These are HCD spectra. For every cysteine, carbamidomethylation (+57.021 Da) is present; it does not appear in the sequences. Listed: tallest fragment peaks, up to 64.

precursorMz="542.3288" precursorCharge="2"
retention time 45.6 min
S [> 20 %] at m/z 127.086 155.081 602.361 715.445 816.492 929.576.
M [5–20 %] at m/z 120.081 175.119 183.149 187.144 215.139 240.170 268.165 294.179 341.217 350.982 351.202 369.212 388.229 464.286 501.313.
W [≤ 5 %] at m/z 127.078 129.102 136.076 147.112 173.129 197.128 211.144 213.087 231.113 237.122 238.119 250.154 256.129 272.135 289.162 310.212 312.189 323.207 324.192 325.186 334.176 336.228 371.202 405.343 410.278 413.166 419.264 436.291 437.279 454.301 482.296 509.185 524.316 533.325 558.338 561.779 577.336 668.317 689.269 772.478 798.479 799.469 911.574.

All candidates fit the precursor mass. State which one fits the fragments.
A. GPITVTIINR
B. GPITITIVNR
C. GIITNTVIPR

Option B. b and y ions with a match: 8 for A, 12 for B and 1 for C.

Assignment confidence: 0.99
Fragment matches: 816.492: y7, 602.361: y5, 155.081: b2, 715.445: y6, 127.086: a2, 929.576: y8, 351.202: b4-H2O, 240.170: a3, 501.313: y4, 268.165: b3, 369.212: b4, 388.229: y3, 183.149: PI-CO internal, 175.119: y1, 464.286: b5-H2O, 187.144: IT-CO internal, 294.179: PIT-H2O internal, 215.139: IT internal, 341.217: a4, 289.162: y2, 272.135: y2-NH3, 250.154: b3-H2O, 533.325: precursor-H2O++, 454.301: a5, 798.479: y7-H2O, 799.469: y7-NH3, 312.189: PIT internal, 371.202: y3-NH3, 482.296: b5, 211.144: PI internal, 197.128: IT-H2O internal